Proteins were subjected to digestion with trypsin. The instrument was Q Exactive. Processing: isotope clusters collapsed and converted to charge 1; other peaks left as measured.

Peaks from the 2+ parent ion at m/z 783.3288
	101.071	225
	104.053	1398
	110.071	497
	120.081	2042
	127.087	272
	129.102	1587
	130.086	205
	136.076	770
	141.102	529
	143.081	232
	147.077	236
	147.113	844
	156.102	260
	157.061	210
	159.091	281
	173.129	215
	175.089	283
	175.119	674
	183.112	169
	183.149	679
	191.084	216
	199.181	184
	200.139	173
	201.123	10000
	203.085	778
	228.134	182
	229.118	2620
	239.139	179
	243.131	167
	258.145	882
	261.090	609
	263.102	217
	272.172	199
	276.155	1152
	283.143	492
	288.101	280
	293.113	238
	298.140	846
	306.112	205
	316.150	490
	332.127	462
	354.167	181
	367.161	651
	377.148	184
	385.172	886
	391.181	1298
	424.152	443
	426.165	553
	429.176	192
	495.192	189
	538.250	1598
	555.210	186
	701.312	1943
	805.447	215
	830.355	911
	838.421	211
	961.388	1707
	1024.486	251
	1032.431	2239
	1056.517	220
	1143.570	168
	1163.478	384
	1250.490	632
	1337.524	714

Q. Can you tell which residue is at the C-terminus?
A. Lysine [K].

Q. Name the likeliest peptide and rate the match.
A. DISSMAMEYFDEK
Probability correct: 99%
Alternatives: n/a

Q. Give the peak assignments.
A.
| m/z | ion |
|---|---|
| 147.113 | y1 |
| 276.155 | y2 |
| 391.181 | y3 |
| 538.250 | y4 |
| 701.312 | y5 |
| 830.355 | y6 |
| 961.388 | y7 |
| 1032.431 | y8 |
| 1163.478 | y9 |
| 1250.490 | y10 |
| 1337.524 | y11 |
| 229.118 | b2 |
| 316.150 | b3 |
| 129.102 | y1-18 |
| 130.086 | y1-17 |
| 258.145 | y2-18 |
| 298.140 | b3-18 |
| 385.172 | b4-18 |
| 201.123 | a2 |
| 175.089 | internal MA-28 |
| 203.085 | internal MA |
| 261.090 | internal ME |
| 263.102 | internal FD |
| 288.101 | internal SSM-18 |
| 293.113 | internal EY |
| 306.112 | internal SSM |
| 332.127 | internal AME |
| 377.148 | internal SSMA |
| 424.152 | internal MEY |
| 426.165 | internal YFD |
| 495.192 | internal AMEY |
| 555.210 | internal EYFD |
| 104.053 | Imm-M |
| 120.081 | Imm-F |
| 136.076 | Imm-Y |

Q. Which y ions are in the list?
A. y1, y2, y3, y4, y5, y6, y7, y8, y9, y10 and y11.

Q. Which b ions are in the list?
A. b2 and b3.

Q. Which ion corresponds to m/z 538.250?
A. Ion y4 is the peak at m/z 538.250: the last 4 residues (FDEK), charge 1+.